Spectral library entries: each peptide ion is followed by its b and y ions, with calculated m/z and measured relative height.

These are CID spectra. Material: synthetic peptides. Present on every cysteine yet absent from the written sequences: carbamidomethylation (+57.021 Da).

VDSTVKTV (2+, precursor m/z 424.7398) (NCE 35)
[
634.377 <1.000> y6
215.103 <0.520> b2
731.393 <0.220> b7
446.297 <0.200> y4
219.134 <0.160> y2
347.229 <0.160> y3
749.404 <0.160> y7
502.251 <0.140> b5
547.345 <0.140> y5
366.200 <0.100> b7 2+
630.346 <0.100> b6
302.135 <0.080> b3
315.676 <0.060> b6 2+
375.206 <0.060> y7 2+
403.182 <0.060> b4
317.692 <0.020> y6 2+
]

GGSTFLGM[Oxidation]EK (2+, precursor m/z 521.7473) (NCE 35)
[
480.212 <1.000> y4
593.296 <0.738> y5
740.365 <0.361> y6
563.282 <0.312> b6
450.198 <0.246> b5
464.726 <0.180> y8 2+
423.191 <0.115> y3
421.210 <0.098> y7 2+
841.412 <0.098> y7
493.237 <0.066> y9 2+
276.155 <0.049> y2
303.130 <0.049> b4
896.382 <0.049> b9
370.686 <0.033> y6 2+
620.304 <0.033> b7
767.339 <0.033> b8
202.082 <0.016> b3
928.444 <0.016> y8
]

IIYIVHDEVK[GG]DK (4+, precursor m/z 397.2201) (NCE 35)
[
453.902 <1.000> y10 3+
492.263 <0.270> b8 2+
541.798 <0.170> b9 2+
227.175 <0.100> b2
598.817 <0.080> y9 2+
262.140 <0.040> y2
492.741 <0.040> y7 2+
504.278 <0.040> y3
680.349 <0.040> y10 2+
442.247 <0.030> b10 3+
147.113 <0.020> y1
503.323 <0.020> b4
370.229 <0.010> b6 2+
424.211 <0.010> y6 2+
]

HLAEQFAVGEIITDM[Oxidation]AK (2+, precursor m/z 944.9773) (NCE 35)
[
993.492 <1.000> y9
896.462 <0.960> b8
936.471 <0.930> y8
1638.804 <0.630> y15
1310.666 <0.490> y12
1163.598 <0.470> y11
797.394 <0.450> b7
1308.695 <0.400> b12
1092.561 <0.370> y10
726.357 <0.320> b6
1195.611 <0.260> b11
1082.526 <0.250> b10
581.260 <0.240> y5
1524.769 <0.240> b14
579.289 <0.220> b5
1567.767 <0.220> y14
807.428 <0.210> y7
694.344 <0.180> y6
1438.725 <0.170> y13
836.406 <0.110> b15 2+
1409.742 <0.110> b13
1742.842 <0.110> b16
871.925 <0.100> b16 2+
451.230 <0.080> b4
598.309 <0.080> b11 2+
654.851 <0.070> b12 2+
719.866 <0.070> y13 2+
953.484 <0.070> b9
876.448 <0.060> y16 2+
322.187 <0.050> b3
480.212 <0.050> y4
546.784 <0.050> y10 2+
1751.888 <0.050> y16
497.250 <0.040> y9 2+
705.375 <0.040> b13 2+
762.888 <0.040> b14 2+
784.387 <0.040> y14 2+
365.185 <0.030> y3
1671.805 <0.030> b15
448.735 <0.020> b8 2+
819.906 <0.020> y15 2+
655.837 <0.010> y12 2+
]

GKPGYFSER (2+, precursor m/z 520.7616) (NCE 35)
[
855.400 <1.000> y7
428.203 <0.820> y7 2+
186.124 <0.130> b2
503.261 <0.110> b5
538.262 <0.050> y4
758.347 <0.050> y6
391.194 <0.040> y3
304.162 <0.030> y2
492.251 <0.030> y8 2+
701.325 <0.030> y5
866.404 <0.030> b8
175.119 <0.020> y1
650.330 <0.020> b6
369.184 <0.010> b7 2+
737.362 <0.010> b7
]

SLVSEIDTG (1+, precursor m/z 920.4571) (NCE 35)
[
845.425 <1.000> b8
744.377 <0.380> b7
629.350 <0.310> b6
516.266 <0.170> b5
621.273 <0.080> y6
720.341 <0.080> y7
405.198 <0.030> y4
534.241 <0.030> y5
387.224 <0.020> b4
]

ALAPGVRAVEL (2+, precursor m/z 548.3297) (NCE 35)
[
420.751 <1.000> y8 2+
456.269 <0.510> y9 2+
840.494 <0.410> y8
482.782 <0.280> b10 2+
835.515 <0.180> b9
256.166 <0.120> b3
911.531 <0.090> y9
185.128 <0.080> b2
261.145 <0.040> y2
587.351 <0.040> y5
509.308 <0.030> b6
964.557 <0.030> b10
418.261 <0.020> b9 2+
743.441 <0.020> y7
665.409 <0.010> b7
686.420 <0.010> y6
736.446 <0.010> b8
]

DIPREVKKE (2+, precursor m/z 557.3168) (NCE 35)
[
499.803 <1.000> y8 2+
483.790 <0.680> b8 2+
838.478 <0.570> b7
443.261 <0.560> y7 2+
885.515 <0.190> y7
276.155 <0.180> y2
611.315 <0.110> b5
710.383 <0.110> b6
503.319 <0.080> y4
229.118 <0.050> b2
404.250 <0.050> y3
482.272 <0.050> b4
998.599 <0.040> y8
355.695 <0.020> b6 2+
632.361 <0.020> y5
419.743 <0.010> b7 2+
]